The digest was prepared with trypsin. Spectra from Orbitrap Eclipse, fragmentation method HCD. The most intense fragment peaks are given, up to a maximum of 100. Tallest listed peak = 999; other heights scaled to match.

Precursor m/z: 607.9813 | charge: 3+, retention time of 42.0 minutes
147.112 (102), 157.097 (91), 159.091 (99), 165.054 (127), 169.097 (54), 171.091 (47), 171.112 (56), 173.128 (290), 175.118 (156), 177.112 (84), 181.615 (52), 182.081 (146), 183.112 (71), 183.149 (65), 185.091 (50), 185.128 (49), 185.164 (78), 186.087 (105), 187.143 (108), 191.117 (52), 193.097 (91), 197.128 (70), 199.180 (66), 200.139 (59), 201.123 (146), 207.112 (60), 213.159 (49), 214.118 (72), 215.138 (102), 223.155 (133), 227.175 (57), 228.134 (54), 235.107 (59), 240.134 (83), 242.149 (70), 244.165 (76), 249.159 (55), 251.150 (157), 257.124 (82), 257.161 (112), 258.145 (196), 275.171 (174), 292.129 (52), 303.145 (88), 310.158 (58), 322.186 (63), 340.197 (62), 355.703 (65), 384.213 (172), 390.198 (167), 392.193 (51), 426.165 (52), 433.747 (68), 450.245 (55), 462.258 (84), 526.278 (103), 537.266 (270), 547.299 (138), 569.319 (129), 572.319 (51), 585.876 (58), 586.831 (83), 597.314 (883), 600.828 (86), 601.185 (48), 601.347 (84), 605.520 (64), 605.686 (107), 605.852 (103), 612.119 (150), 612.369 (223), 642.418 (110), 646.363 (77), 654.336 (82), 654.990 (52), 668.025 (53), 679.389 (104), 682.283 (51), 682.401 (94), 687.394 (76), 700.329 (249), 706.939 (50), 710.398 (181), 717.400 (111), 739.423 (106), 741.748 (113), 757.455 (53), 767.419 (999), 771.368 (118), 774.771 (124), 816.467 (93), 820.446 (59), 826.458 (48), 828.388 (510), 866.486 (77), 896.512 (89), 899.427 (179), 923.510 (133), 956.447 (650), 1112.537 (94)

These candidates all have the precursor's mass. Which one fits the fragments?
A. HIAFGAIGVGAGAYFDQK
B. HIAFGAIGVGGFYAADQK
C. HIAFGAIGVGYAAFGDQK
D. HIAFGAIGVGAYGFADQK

A, which is HIAFGAIGVGAGAYFDQK.

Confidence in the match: secure, 99%
Annotated peaks:
147.112: y1
157.097: internal GV
171.112: internal IG
185.128: internal IA
186.087: internal GAG
207.112: internal AY-CO
214.118: internal GVG
223.155: a2
228.134: internal VGA
235.107: internal AY
242.149: internal GAI
251.150: b2
257.124: internal GAGA
257.161: y2-H2O
258.145: y2-NH3
275.171: y2
292.129: internal GAY
322.186: b3
355.703: b7^2+
384.213: b8^2+
390.198: y3
426.165: internal YFD
433.747: b9^2+
462.258: b10^2+
526.278: b5
537.266: y4
569.319: a6
597.314: b6
682.401: a7
700.329: y5
710.398: b7
739.423: a8
767.419: b8
771.368: y6
828.388: y7
866.486: b9
899.427: y8
923.510: b10
956.447: y9
1112.537: y11